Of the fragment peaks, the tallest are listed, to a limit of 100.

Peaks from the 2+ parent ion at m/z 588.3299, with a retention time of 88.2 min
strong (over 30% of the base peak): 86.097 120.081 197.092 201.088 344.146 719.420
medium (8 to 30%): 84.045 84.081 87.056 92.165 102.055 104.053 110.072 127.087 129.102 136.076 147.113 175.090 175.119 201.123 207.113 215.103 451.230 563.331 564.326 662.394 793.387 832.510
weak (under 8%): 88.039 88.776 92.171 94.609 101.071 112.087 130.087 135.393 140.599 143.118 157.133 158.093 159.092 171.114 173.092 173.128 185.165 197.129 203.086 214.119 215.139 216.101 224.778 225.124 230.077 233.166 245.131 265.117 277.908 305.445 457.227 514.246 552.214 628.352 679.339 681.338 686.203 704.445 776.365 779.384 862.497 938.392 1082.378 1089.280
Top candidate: (ac)-TAELGVGFALR [0.99]
Mods: acetylation on the N-terminus; Molecular formula: C53H86N14O16; Bonds covered: 6 of 10; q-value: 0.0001; Protein: Pyridoxal phosphate homeostasis protein (Plpbp, Q9Z2Y8); Taxon: Mus musculus; Observed mass: 1174.645 Da
Marked peaks: 175.119 -> y1; 563.331 -> y5; 662.394 -> y6; 719.420 -> y7; 832.510 -> y8; 215.103 -> b2; 344.146 -> b3; 457.227 -> b4; 514.246 -> b5; 158.093 -> y1-NH3; 197.092 -> b2-H2O; 143.118 -> int LG-CO; 171.114 -> int LG; 173.092 -> int AE-CO; 201.088 -> int AE; 214.119 -> int GVG; 84.045 -> immonium E-H2O; 86.097 -> immonium L/I; 102.055 -> immonium E; 112.087 -> immonium R-NH3; 120.081 -> immonium F

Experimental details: Source species: Mus musculus. Conditions of this sample: material: brain tryptic digest; dose: 100 ng peptide injected. Proteolysis: trypsin. Instrument and fragmentation method: Q Exactive, HCD.